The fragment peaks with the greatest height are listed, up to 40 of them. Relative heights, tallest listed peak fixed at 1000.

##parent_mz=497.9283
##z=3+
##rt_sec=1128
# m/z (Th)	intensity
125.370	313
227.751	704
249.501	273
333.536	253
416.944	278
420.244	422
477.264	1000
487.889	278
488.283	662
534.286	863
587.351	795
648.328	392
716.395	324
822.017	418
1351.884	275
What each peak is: 488.283 is y4, 587.351 is y5, 716.395 is y6, 420.244 is b1, 477.264 is b2, 534.286 is b3, 648.328 is b4
Putative peptide: (tmtpro)-DGGNQEVEIAR
Match confidence: very strong
Next best: none
Error: -1.3 ppm | Cleavages seen: 7 of 10 | Source protein: cAMP-dependent protein kinase type II-alpha regulatory subunit (PRKAR2A, P13861) | Position in protein: 319-329 | Taxon: Homo sapiens | Observed mass: 1490.763 Da | Residues whose order the peaks leave open: E8-R11

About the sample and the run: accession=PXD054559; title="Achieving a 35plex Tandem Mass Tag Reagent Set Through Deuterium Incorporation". Sample: Homo sapiens. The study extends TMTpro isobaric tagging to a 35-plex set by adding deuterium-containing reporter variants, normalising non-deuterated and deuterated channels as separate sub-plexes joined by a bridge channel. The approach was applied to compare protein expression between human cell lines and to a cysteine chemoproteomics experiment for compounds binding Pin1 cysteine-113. Sample conditions: material: cells. enzyme=trypsin. Precursor fragmentation: HCD.